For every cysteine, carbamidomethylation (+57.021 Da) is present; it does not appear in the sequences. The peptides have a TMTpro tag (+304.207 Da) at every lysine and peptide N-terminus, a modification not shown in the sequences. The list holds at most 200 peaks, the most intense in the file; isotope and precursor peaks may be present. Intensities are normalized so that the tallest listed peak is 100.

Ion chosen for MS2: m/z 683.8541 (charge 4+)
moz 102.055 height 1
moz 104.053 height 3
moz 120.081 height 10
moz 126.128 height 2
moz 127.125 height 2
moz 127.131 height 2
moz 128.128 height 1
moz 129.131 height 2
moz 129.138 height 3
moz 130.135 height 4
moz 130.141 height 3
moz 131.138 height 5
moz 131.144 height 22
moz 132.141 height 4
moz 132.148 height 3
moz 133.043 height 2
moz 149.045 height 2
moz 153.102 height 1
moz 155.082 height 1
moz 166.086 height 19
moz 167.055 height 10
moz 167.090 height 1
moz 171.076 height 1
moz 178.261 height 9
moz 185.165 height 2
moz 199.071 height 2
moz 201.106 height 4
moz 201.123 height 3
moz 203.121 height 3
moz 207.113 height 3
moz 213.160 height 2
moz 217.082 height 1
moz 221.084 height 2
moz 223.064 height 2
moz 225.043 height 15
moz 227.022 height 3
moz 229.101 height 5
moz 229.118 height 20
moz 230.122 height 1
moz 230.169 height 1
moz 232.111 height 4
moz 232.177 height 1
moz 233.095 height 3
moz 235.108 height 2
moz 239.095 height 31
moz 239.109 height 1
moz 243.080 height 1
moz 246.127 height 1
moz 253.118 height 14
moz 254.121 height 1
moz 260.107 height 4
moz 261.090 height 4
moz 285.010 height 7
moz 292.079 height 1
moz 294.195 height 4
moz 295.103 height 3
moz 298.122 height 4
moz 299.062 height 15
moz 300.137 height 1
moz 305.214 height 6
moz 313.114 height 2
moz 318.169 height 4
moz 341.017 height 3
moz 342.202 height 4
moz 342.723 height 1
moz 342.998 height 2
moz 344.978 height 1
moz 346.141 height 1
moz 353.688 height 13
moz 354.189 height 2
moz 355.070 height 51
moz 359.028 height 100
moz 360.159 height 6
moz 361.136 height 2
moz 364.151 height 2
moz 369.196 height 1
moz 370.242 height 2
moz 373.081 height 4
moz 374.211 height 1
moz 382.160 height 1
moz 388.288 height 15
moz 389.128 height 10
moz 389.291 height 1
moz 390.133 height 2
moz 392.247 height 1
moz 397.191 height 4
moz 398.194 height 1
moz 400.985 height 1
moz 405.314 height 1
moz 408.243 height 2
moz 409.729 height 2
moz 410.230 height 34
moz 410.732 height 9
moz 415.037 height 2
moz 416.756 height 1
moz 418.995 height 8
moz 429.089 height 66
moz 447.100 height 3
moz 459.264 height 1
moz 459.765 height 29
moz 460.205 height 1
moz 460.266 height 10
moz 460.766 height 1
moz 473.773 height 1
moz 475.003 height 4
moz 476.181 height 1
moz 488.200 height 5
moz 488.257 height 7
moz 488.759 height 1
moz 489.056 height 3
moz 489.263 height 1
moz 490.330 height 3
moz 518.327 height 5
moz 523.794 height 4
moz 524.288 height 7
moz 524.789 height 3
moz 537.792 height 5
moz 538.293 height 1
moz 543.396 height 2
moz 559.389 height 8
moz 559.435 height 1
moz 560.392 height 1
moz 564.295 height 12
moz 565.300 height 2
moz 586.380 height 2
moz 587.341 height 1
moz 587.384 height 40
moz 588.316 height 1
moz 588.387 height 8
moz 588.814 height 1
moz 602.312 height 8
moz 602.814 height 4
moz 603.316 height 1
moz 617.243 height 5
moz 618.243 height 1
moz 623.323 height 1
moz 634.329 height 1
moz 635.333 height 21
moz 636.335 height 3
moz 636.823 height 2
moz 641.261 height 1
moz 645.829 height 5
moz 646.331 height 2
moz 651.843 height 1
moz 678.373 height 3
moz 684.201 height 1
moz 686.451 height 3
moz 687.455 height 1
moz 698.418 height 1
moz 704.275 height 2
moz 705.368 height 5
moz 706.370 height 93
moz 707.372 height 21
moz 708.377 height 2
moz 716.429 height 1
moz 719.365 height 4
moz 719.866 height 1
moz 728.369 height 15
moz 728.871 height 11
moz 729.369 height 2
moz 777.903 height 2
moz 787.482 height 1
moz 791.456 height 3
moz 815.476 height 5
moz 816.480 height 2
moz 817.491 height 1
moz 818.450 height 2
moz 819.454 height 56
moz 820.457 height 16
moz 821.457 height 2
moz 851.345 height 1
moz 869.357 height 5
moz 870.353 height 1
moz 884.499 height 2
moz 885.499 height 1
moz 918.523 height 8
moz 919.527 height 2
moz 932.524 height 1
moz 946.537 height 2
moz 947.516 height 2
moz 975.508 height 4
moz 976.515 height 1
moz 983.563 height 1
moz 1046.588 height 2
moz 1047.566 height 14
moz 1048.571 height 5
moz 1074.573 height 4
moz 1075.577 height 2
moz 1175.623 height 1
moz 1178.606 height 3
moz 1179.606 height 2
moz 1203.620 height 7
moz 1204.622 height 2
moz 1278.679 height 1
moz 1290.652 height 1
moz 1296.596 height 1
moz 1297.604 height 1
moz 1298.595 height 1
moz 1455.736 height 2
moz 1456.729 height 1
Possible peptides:
- SGDAAIVEMVPGKPMCVESF, probability 99%
PTMs: only the fixed ones
Elemental formula: C107[13C]14H196N24[15N]4O36S3
Precursor mass error: -0.3 ppm
Share of listed intensity explained: 43%
Bonds covered: 14 of 19
Taxon: Mus musculus
Precursor neutral mass: 2731.387 Da
Termini: one end was not made by the enzyme
Peak assignments: 706.370 is b5, 819.454 is b6, 587.384 is internal PGK, 131.144 is reporter, 635.333 is b4, 707.372 is b5 isotope, 166.086 is y1, 820.457 is b6 isotope, 728.369 is y10 2+, 253.118 is y2, 1047.566 is b8, 564.295 is b3, 728.871 is y10 2+ isotope, 389.128 is internal PMC, 120.081 is F immonium, 588.387 is internal PGK isotope, 918.523 is b7, 305.214 is intact tag, 360.159 is internal VEM, 488.200 is internal PMCV, 617.243 is internal PMCVE, 869.357 is y7, 1048.571 is b8 isotope, 131.138 is reporter, 815.476 is internal PGKPM, 132.141 is reporter, 975.508 is internal PGKPMC, 342.202 is internal IVE, 130.135 is reporter, 719.365 is y10-H2O 2+, 132.148 is reporter, 1178.606 is b9, 686.451 is internal VPGK, 636.335 is b4 isotope, 130.141 is reporter, 678.373 is a5, 104.053 is M immonium, 791.456 is a6, 129.138 is reporter, 127.131 is reporter, 708.377 is b5 2nd isotope, 1179.606 is b9 isotope, 1455.736 is y10, 364.151 is y3-H2O, 129.131 is reporter, 919.527 is b7 isotope, 821.457 is b6 2nd isotope, 235.108 is y2-H2O, 729.369 is y10 2+ 2nd isotope, 133.043 is C(cam) immonium, 777.903 is y11 2+, 704.275 is internal PMCVES, 565.300 is b3 isotope, 126.128 is reporter, 127.125 is reporter, 390.133 is internal PMC isotope, 816.480 is internal PGKPM isotope, 1456.729 is y10 isotope, 392.247 is b1, 932.524 is b13 2+, 719.866 is y10-H2O 2+ isotope, 128.128 is reporter, 976.515 is internal PGKPMC isotope, 870.353 is y7 isotope, 102.055 is E immonium, 476.181 is internal CVES, 618.243 is internal PMCVE isotope, 382.160 is y3, 167.090 is y1 isotope, 641.261 is y5, 254.121 is y2 isotope, 851.345 is y7-H2O, 687.455 is internal VPGK isotope

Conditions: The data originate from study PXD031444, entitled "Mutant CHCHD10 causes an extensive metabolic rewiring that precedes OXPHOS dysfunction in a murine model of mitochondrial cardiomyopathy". Sample from Mus musculus. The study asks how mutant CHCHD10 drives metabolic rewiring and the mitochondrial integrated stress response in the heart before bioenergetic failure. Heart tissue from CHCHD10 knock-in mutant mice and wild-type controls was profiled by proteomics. Sample details: material: heart. Enzyme: trypsin. Acquired on Orbitrap Fusion Lumos with HCD.